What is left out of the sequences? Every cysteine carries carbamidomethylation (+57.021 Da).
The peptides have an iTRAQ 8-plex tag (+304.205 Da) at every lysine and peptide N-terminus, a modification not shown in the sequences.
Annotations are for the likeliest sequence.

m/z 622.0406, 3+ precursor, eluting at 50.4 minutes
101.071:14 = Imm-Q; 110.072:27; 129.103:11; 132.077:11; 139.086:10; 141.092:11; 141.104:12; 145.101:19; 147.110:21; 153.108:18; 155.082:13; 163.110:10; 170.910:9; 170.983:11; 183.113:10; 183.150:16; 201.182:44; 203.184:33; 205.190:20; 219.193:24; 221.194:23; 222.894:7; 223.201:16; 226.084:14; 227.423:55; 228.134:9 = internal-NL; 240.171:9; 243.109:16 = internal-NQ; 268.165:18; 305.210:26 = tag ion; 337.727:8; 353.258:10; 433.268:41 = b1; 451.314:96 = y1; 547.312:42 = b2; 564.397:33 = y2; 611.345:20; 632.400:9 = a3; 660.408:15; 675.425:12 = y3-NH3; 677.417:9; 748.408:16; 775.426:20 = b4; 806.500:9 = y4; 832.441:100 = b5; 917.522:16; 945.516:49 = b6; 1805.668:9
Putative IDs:
#1 QNLDGLLNQLK (0.99)
Calculated monoisotopic mass: 1863.1039 Da | Precursor error: -2.1 ppm | Precursor neutral mass: 1863.100 Da | Order not fixed by the main ion series: L3-D4, N8-Q9

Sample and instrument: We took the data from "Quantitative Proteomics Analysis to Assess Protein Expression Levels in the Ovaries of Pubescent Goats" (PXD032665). Taxonomy: Capra hircus. Sample conditions: strain: Anhui white goat; material: ovary; itraq mix: prepubertal and pubertal ovaries. Proteolytic enzyme: trypsin. Spectra from Q Exactive HF.